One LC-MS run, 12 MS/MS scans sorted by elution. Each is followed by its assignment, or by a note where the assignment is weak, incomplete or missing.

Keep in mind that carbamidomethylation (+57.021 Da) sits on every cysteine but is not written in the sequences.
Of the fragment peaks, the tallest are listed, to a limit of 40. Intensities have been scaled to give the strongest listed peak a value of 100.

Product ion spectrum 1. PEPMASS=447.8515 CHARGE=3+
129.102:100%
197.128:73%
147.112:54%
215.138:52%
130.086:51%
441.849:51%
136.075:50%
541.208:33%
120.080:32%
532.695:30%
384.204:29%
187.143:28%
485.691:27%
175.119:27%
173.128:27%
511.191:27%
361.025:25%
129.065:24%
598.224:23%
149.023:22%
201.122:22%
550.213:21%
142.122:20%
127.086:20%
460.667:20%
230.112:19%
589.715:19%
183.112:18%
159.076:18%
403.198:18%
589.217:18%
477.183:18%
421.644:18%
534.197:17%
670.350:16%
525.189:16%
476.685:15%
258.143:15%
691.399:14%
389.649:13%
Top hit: ELEGEVENEQK plus a calcium ion in place of two protons (+37.947 Da), site not determined
P(correct): 0.40
Precursor neutral mass: 1340.533 Da
Fragment ions:
129.102  y(1)-H2O
130.086  y(1)-NH3
147.112  y(1)
215.138  a(2)
258.143  y(2)-NH3
441.849  prec-H2O+++
476.685  y(8)-H2O++
477.183  y(8)-NH3++
485.691  y(8)++
541.208  y(9)-H2O++
550.213  y(9)++

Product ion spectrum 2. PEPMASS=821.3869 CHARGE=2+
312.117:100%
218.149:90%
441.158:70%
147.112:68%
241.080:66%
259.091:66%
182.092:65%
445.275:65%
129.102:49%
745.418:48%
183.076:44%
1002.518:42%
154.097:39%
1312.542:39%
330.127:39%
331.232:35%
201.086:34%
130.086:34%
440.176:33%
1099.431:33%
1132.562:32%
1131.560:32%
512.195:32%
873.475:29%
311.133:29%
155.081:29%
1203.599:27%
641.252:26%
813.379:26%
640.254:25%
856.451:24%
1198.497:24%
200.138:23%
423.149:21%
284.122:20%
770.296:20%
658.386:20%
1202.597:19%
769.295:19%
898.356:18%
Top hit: QAEE[-18.0106]AEEQSNVNLAK
P(correct): 0.80
Also possible: QAE[-18.0106]EAEEQSNVNLAK, probability 0.10
Precursor neutral mass: 1640.759 Da
Fragment ions under the best match:
129.102  y(1)-H2O
130.086  y(1)-NH3
147.112  y(1)
182.092  b(2)-H2O
183.076  b(2)-NH3
200.138  y(2)-H2O
201.086  AE internal
218.149  y(2)
241.080  EE[-18.0106] internal
259.091  EE internal
311.133  b(3)-H2O
312.117  b(3)-NH3
330.127  AEE internal
331.232  y(3)
423.149  b(4)-NH3
440.176  b(4)
441.158  EE[-18.0106]AE internal
445.275  y(4)
640.254  b(6)
658.386  y(6)
745.418  y(7)
769.295  b(7)
856.451  y(8)-NH3
873.475  y(8)
1002.518  y(9)
1131.560  y(10)
1132.562  y(10) 13C
1202.597  y(11)
1203.599  y(11) 13C

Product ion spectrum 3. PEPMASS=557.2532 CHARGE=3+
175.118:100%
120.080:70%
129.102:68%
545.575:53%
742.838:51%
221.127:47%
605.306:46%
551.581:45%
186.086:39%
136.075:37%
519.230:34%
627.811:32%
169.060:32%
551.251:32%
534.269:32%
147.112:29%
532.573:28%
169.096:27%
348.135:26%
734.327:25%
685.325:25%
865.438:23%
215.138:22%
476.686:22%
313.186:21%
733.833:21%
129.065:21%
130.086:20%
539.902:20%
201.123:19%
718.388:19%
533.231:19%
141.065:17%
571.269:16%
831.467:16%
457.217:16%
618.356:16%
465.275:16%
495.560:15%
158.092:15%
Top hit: GQDDLKEQLAMVER and a calcium ion in place of two protons (+37.947 Da), position not fixed by the fragments
P(correct): 0.90
Precursor neutral mass: 1668.738 Da
Fragment ions:
158.092  a(2)
169.060  b(2)-NH3
175.118  y(1)
186.086  b(2)
313.186  QLA internal
457.217  y(11)+++
476.686  b(8)++
495.560  y(12)+++
533.231  b(9)++
534.269  y(4)
551.251  prec-H2O+++
551.581  prec-NH3+++
571.269  y(9)++
605.306  y(5)
627.811  y(10)++
685.325  y(11)++
718.388  y(6)
733.833  y(12)-H2O++
734.327  y(12)-NH3++
742.838  y(12)++

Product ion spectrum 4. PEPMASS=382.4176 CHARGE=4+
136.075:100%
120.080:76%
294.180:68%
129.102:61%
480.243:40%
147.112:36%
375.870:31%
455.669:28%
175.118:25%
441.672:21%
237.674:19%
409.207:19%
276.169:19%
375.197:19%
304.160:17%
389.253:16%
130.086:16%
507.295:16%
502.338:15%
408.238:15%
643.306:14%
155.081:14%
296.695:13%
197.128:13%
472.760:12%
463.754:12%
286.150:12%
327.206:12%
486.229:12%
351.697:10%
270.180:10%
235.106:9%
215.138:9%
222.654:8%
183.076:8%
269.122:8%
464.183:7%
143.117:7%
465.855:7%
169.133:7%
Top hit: IEELEEEIEAER with a calcium ion in place of two protons (+37.947 Da) (unlocalised)
P(correct): 0.20
Also possible: IEELEEELEAER + a calcium ion in place of two protons (+37.947 Da) (site open), probability 0.20
Precursor neutral mass: 1525.641 Da
Fragment ions under the best match:
175.118  y(1)
215.138  a(2)
286.150  y(2)-H2O
304.160  y(2)
375.197  y(3)
486.229  y(4)-H2O

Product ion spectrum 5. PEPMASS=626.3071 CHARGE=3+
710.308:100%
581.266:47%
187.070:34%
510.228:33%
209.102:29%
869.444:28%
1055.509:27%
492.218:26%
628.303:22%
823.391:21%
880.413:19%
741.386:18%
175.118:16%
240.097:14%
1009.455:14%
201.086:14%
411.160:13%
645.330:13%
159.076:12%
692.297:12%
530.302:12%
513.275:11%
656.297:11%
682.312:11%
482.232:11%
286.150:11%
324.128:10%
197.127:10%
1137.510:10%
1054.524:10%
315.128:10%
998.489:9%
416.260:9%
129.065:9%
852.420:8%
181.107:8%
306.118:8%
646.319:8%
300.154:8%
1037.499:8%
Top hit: unassigned
Precursor neutral mass: 1875.899 Da

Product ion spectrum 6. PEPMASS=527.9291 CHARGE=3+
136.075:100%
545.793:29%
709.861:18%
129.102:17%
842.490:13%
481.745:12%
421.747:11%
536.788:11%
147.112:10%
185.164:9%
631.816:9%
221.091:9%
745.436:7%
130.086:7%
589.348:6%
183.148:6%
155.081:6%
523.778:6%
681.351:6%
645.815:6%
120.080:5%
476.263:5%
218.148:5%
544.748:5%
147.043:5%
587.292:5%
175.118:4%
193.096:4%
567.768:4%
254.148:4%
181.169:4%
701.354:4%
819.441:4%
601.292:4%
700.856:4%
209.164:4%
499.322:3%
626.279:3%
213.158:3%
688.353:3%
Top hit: no peptide assigned
Precursor neutral mass: 1580.765 Da

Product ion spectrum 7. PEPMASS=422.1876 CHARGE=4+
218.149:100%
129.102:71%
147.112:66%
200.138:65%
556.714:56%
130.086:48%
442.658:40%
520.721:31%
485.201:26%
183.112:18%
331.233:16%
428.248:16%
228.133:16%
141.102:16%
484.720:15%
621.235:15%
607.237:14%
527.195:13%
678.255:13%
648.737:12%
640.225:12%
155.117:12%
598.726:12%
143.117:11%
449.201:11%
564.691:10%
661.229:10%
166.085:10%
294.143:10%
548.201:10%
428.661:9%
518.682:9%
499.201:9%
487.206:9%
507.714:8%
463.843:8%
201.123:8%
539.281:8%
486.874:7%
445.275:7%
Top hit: not identified
Precursor neutral mass: 1684.721 Da

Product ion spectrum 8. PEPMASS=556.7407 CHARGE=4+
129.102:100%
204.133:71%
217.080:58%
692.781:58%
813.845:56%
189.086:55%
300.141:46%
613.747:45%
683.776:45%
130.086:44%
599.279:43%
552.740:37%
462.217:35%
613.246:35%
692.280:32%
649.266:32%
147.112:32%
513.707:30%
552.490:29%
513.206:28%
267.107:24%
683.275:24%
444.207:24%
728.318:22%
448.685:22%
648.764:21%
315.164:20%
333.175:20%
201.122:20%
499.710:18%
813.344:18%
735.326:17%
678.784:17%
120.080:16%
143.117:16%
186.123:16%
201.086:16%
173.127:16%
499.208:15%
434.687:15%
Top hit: SELQASLEEAEASLEHEEGK with a calcium ion in place of two protons (+37.947 Da) (unlocalised)
P(correct): 0.40
Precursor neutral mass: 2222.934 Da
Fragment ions:
129.102  y(1)-H2O
130.086  y(1)-NH3
147.112  y(1)
173.127  SL-CO internal
186.123  y(2)-H2O
189.086  a(2)
201.086  AE internal
201.122  SL internal
204.133  y(2)
217.080  b(2)
267.107  EH internal
300.141  y(5)++
315.164  y(3)-H2O
333.175  y(3)
444.207  y(4)-H2O
462.217  y(4)
552.490  prec-NH3++++
552.740  prec-NH3++++ 13C
599.279  y(5)
683.776  y(12)++
728.318  y(6)

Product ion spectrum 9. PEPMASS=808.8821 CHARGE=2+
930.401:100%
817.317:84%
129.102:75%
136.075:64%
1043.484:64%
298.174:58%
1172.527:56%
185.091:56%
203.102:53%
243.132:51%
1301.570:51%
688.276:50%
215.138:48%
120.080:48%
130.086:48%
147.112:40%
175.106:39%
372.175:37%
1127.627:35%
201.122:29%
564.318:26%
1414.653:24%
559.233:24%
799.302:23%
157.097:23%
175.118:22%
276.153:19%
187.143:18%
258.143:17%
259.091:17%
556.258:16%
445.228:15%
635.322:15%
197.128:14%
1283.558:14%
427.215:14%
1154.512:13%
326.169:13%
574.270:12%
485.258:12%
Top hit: TTLEELLEED[-18.0106]GEEK
P(correct): 0.70
Also possible: TTLEELLEEDGE[-18.0106]EK, probability 0.20
Precursor neutral mass: 1615.750 Da
Fragment ions under the best match:
129.102  y(1)-H2O
130.086  y(1)-NH3
147.112  y(1)
175.106  a(2)
185.091  b(2)-H2O
187.143  TL-CO internal
197.128  TL-H2O internal
203.102  b(2)
215.138  TL internal
243.132  LE internal
258.143  y(2)-H2O
259.091  EE internal
276.153  y(2)
298.174  b(3)-H2O
372.175  LEE internal
427.215  b(4)-H2O
445.228  b(4)
485.258  LEEL internal
556.258  b(5)-H2O
559.233  y(5)
574.270  b(5)
688.276  y(6)
799.302  y(7)-H2O
817.317  y(7)
930.401  y(8)
1043.484  y(9)
1154.512  y(10)-H2O
1172.527  y(10)
1283.558  y(11)-H2O
1301.570  y(11)
1414.653  y(12)

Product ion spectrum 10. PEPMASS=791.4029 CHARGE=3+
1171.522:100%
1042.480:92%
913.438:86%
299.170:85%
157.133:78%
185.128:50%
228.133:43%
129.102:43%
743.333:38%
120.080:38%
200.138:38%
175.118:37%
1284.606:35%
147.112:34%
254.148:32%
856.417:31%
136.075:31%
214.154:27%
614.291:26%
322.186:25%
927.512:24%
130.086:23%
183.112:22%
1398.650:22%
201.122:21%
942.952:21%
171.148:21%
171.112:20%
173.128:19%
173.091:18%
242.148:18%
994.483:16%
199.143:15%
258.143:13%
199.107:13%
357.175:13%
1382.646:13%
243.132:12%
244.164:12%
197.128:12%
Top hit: ISAINDAGVGEPAVIPNVEIVEK with a calcium ion in place of two protons (+37.947 Da); the site is not settled
P(correct): 0.40
Precursor neutral mass: 2371.187 Da
Fragment ions:
129.102  y(1)-H2O
130.086  y(1)-NH3
147.112  y(1)
173.128  a(2)
183.112  b(2)-H2O
201.122  b(2)
244.164  a(3)
254.148  b(3)-H2O
258.143  y(2)-H2O
927.512  y(8)
994.483  y(19)++

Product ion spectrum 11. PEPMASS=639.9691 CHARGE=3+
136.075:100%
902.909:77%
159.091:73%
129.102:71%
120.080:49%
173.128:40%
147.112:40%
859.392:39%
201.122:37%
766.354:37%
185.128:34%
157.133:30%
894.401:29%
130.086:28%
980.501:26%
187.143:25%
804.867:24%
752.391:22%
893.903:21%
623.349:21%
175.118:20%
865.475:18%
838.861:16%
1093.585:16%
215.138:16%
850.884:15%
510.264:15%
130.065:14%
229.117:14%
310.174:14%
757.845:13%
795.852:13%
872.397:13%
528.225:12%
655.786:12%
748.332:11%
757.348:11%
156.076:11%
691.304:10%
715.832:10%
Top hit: LSWTQVSNEVQALNYK with a calcium ion in place of two protons (+37.947 Da); the site is not settled
P(correct): 0.40
Precursor neutral mass: 1916.885 Da
Fragment ions:
129.102  y(1)-H2O
130.086  y(1)-NH3
136.075  imm Y
147.112  y(1)
157.133  AL-CO internal
159.091  imm W
173.128  a(2)
185.128  AL internal
201.122  b(2)
310.174  y(2)
715.832  y(12)++
757.348  y(13)-H2O++
757.845  y(13)-NH3++
766.354  y(13)++
850.884  y(14)-NH3++
859.392  y(14)++
893.903  y(15)-H2O++
894.401  y(15)-NH3++
902.909  y(15)++

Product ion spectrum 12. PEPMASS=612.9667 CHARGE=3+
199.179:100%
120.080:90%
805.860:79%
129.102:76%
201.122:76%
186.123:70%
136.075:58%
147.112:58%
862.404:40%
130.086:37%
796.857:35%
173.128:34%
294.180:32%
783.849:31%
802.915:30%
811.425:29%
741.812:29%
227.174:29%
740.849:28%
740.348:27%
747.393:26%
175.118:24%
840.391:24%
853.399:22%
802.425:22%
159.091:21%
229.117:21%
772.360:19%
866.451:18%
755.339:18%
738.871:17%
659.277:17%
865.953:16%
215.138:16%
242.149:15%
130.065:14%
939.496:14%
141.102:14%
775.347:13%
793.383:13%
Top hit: ILTVEGLTEGSLYEFK and a calcium ion in place of two protons (+37.947 Da), position not fixed by the fragments
P(correct): 0.40
Precursor neutral mass: 1835.878 Da
Fragment ions:
120.080  imm F
129.102  y(1)-H2O
130.086  y(1)-NH3
136.075  imm Y
147.112  y(1)
173.128  TV-CO internal
199.179  a(2)
201.122  TV internal
215.138  LT internal
227.174  b(2)
229.117  VE internal
294.180  y(2)
755.339  y(13)++
796.857  y(14)-H2O++
805.860  y(14)++
853.399  y(15)-H2O++
862.404  y(15)++

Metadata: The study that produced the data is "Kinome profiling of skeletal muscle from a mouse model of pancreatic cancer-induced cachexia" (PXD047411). Material from Mus musculus was analysed. Recorded for this sample: strain: C57BL/6J; material: quadriceps muscle; extract: multiplexed kinase inhibitor bead enrichment. The peptides result from digestion with trypsin. Instrument: Q Exactive HF, HCD.